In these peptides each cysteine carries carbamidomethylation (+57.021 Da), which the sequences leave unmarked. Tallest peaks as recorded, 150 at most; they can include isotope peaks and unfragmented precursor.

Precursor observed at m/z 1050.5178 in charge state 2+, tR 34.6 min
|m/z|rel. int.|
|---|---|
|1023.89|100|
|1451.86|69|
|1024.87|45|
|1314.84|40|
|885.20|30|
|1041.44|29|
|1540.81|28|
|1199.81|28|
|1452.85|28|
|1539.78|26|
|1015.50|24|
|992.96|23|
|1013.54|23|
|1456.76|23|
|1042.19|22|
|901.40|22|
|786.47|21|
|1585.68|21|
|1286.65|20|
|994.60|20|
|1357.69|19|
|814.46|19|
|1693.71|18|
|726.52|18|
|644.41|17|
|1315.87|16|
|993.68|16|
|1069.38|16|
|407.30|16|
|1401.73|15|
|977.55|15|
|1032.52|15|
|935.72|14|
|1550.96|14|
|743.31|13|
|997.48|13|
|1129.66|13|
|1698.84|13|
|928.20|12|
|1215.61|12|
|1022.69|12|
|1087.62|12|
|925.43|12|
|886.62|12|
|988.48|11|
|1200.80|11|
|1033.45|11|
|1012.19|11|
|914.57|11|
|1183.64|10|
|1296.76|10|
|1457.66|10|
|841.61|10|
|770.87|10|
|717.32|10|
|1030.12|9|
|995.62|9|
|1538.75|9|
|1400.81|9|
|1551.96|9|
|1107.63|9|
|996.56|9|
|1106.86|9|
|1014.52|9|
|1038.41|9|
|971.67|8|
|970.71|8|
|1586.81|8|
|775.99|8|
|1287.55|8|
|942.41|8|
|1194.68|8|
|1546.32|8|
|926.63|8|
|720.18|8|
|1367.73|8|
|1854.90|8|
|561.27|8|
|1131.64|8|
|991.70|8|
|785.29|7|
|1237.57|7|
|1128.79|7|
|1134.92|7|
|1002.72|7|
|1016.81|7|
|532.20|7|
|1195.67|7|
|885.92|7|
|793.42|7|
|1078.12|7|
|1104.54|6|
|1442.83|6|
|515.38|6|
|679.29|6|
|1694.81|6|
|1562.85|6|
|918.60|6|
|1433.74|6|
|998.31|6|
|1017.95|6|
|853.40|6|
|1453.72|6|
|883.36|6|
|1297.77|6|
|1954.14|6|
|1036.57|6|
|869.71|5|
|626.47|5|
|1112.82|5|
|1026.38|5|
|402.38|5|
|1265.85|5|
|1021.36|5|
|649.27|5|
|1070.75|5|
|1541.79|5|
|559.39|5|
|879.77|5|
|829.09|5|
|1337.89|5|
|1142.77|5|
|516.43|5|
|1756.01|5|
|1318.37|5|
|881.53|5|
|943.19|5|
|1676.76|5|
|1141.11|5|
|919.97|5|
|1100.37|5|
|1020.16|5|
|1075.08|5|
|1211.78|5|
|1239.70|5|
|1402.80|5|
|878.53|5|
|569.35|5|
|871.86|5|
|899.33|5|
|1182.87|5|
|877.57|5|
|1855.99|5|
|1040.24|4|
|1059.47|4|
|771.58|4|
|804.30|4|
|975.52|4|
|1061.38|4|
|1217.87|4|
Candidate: DTDSMVHDSVQAAVELGVVK
Est. probability: 99%
Could also be: nothing close
Formula: C88H146N24O33S
Precursor mass error: +0.3 ppm
Bond coverage: 16 of 19
Residues whose order the peaks leave open: D1-D3, S4-M5
Identified fragments: 1451.86 [y14] | 1314.84 [y13] | 885.20 [y17(2+)] | 1041.44 [p-H2O(2+)] | 1199.81 [y12] | 1452.85 [y14+i] | 1013.54 [y10] | 1456.76 [b14] | 901.40 [b8] | 786.47 [b7] | 1585.68 [b15] | 1286.65 [b12] | 1357.69 [b13] | 814.46 [y8] | 726.52 [y7-NH3 or y14(2+)] | 644.41 [y6] | 1315.87 [y13+i] | 1069.38 [b10-H2O] | 1550.96 [y15] | 743.31 [y7] | 1698.84 [b16] | 928.20 [b18(2+)] | 1215.61 [b11] | 1087.62 [b10] | 988.48 [b9] | 1200.80 [y12+i] | 1296.76 [y13-H2O] | 1457.66 [b14+i] | 1551.96 [y15+i] | 1014.52 [y10+i] | 1586.81 [b15+i] | 775.99 [y15(2+)] | 1287.55 [b12+i] | 1854.90 [b18] | 532.20 [b5-H2O] | 515.38 [y5] | 883.36 [b8-H2O] | 1954.14 [b19] | 626.47 [y6-H2O] | 1112.82 [y11] | 402.38 [y4] | 649.27 [b6] | 1756.01 [b17] | 1855.99 [b18+i]

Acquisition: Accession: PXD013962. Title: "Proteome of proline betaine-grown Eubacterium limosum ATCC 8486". Organism: Eubacterium limosum. Experimental condition: strain: ATCC 8486; material: cells; medium: defined medium with 50 mM proline betaine; treatment: growth substrate proline betaine. Enzyme used for proteolysis: trypsin. The experiment used Orbitrap Fusion as its mass spectrometer. Fragments were measured at unit resolution, so match them within 0.5 m/z.